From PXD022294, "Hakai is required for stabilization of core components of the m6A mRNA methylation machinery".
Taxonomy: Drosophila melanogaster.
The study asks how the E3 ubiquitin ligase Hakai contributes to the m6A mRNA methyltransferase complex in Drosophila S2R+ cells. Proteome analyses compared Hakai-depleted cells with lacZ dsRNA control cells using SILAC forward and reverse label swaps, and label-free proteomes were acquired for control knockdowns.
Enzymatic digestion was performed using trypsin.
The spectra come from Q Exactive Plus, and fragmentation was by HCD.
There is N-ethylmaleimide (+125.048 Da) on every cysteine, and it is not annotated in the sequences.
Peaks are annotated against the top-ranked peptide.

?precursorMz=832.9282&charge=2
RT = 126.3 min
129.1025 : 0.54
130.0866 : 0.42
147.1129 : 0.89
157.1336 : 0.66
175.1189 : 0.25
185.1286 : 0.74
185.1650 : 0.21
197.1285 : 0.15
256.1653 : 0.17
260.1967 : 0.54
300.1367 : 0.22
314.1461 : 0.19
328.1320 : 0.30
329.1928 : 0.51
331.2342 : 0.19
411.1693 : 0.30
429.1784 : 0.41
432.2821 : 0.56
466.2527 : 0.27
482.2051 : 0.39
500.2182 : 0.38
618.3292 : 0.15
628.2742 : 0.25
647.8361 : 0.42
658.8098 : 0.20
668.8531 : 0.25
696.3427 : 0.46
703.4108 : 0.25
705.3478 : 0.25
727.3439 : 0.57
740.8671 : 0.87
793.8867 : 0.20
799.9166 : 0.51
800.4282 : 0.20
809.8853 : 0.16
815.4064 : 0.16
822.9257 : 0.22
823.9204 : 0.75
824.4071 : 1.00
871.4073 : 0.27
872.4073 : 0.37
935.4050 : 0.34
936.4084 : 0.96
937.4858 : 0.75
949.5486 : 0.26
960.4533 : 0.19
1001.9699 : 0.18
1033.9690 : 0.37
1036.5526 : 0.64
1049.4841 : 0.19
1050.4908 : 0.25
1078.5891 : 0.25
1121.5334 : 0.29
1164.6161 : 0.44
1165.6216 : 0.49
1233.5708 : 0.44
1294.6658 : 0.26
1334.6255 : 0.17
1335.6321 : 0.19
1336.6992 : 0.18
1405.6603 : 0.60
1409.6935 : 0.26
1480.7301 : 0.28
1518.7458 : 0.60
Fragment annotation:
mz,ion
147.1129,y1 +K
260.1967,y2 +L
331.2342,y3 +A
432.2821,y4 +T
703.4108,y6 +RD
949.5486,y8 +FV
1078.5891,y9 +E
1165.6216,y10 +S
1294.6658,y11 +E
647.8361,y11++
1409.6935,y12 +D
705.3478,y12++
1480.7301,y13 +A
740.8671,y13++
185.1286,b2 +AL
256.1653,b3 +A
1233.5708,b11
1334.6255,b12 +T
1405.6603,b13 +A
1518.7458,b14 +L
129.1025,y1-H2O
130.0866,y1-NH3
696.3427,y12-H2O++
658.8098,b12-H2O++
157.1336,a2
823.9204,precursor-H2O++
1335.6321,b12 isotope
Candidate: ALADESEFVRDTALK
Probability: 99%
Chemical formula: C72H117N19O26
Calculated monoisotopic mass: 1663.8417 Da
Mass error: +0.1 ppm
Matched intensity: 48%
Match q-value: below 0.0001
From protein: Lethal (3) 80Fj, isoform A (l(3)80Fj, Q7PLL6)
Location: 1743-1757
Organism: Drosophila melanogaster